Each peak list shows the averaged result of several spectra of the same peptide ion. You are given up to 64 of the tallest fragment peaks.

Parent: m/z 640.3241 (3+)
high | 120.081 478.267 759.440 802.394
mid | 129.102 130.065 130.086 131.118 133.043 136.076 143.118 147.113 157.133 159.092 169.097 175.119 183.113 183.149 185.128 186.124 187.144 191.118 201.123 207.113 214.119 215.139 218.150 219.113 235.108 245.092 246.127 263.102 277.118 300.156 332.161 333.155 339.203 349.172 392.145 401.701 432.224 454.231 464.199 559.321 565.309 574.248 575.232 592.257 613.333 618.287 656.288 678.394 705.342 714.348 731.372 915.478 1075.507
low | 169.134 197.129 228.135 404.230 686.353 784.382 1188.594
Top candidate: AFNVEGILC(+57.02)LPIQDSDK, 99%
Elemental formula: C84H135N21O28S | Bonds covered: 13 of 16 | Source protein: Acetolactate synthase isozyme 1 small subunit (ilvN, P0ADF8) | Location: 33-49 | Organism: Escherichia coli | Order not shown by the fragments: A1-F2, E5-G6, S15-D16
Ions assigned:
- imm. F, 120.08
- y1-H2O, 129.10
- y1-NH3, 130.09
- imm. C(cam), 133.04
- y1, 147.11
- internal NV-CO, 186.12
- a2, 191.12
- internal NV, 214.12
- b2, 219.11
- internal EGI, 300.16
- b3, 333.16
- internal PIQ, 339.20
- y3, 349.17
- y7(2+), 401.70
- a4, 404.23
- b4, 432.22
- internal PIQD, 454.23
- y4, 464.20
- y5-H2O, 574.25
- y5-NH3, 575.23
- y5, 592.26
- b6, 618.29
- internal PIQDSD, 656.29
- y6, 705.34
- b7-NH3, 714.35
- b7, 731.37
- y7-H2O, 784.38
- y7, 802.39
- y8, 915.48
- y9, 1075.51
- y10, 1188.59

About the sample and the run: Species of origin: Escherichia coli. Fragmentation used: HCD.